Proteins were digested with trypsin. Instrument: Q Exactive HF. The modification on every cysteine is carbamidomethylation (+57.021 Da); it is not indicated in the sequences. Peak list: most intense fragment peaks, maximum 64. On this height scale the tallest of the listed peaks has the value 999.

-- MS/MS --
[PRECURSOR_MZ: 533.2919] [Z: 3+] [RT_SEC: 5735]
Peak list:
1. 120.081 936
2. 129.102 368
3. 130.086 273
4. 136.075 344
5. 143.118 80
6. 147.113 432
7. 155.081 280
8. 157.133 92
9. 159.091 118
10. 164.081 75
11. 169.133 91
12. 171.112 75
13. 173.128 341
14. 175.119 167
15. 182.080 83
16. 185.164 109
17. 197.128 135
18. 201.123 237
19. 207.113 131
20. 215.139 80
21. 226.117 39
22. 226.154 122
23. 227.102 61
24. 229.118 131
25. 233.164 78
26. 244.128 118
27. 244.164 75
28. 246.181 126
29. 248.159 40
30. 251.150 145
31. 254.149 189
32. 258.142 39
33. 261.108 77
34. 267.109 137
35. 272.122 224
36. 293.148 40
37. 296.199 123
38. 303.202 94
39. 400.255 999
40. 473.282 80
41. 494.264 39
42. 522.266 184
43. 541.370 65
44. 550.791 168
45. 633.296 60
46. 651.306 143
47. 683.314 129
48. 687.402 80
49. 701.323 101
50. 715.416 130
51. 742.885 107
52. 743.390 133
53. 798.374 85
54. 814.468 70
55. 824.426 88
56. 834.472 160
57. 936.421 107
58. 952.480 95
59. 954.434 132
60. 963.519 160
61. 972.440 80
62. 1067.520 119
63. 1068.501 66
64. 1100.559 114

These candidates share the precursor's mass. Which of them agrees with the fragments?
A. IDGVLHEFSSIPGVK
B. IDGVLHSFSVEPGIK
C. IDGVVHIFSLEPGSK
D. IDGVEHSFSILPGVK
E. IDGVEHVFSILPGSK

It is A, IDGVLHEFSSIPGVK.

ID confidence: secure, 99%
Explained peaks: 147.113: y1, 246.181: y2, 303.202: y3, 400.255: y4, 687.402: y7, 834.472: y8, 963.519: y9, 550.791: y10^2+, 742.885: y14^2+, 229.118: b2, 129.102: y1-18, 130.086: y1-17, 1067.520: b10-18, 201.123: a2, 258.142: a3, 155.081: int PG, 251.150: int LH, 254.149: int PGV, 267.109: int HE, 272.122: int DGV, 120.081: immonium F, 743.390: y14^2+ isotope